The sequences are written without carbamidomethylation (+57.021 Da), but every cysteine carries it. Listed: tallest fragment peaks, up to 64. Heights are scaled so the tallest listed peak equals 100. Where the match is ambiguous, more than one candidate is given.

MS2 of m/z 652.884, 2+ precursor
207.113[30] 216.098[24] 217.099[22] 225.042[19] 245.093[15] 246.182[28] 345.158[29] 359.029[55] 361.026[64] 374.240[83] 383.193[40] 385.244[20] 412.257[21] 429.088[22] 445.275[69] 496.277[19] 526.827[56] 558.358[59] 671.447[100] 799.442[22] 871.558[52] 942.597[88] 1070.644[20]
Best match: FSQAK[+72.0211]LLAGAVK 0.75; other 0.25
Fragment assignments:
a2 207.113
internal-SQ 216.098
b2-H2O 217.099
y2 246.182
b3-H2O 345.158
y4 374.240
internal-AK[+72.0211]L 385.244
y5 445.275
y6 558.358
y7 671.447
y8 871.558
y9 942.597
y10 1070.644

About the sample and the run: Taxon: Homo sapiens. HepG2 cell lysates were digested in solution with trypsin. Peptides were enriched with pan anti-Kla or pan anti-Kac antibody beads in NETN buffer, eluted with 0.1% TFA, and analysed label-free on a Q Exactive HF. Recorded for this sample: strain: HepG2; material: cells; health: hepatoblastoma; genotype: SIRT1 knockout; extract: lysine lactylation peptide enrichment (pan anti-Kla). enzyme=trypsin. Run on Q Exactive HF, fragmented with HCD.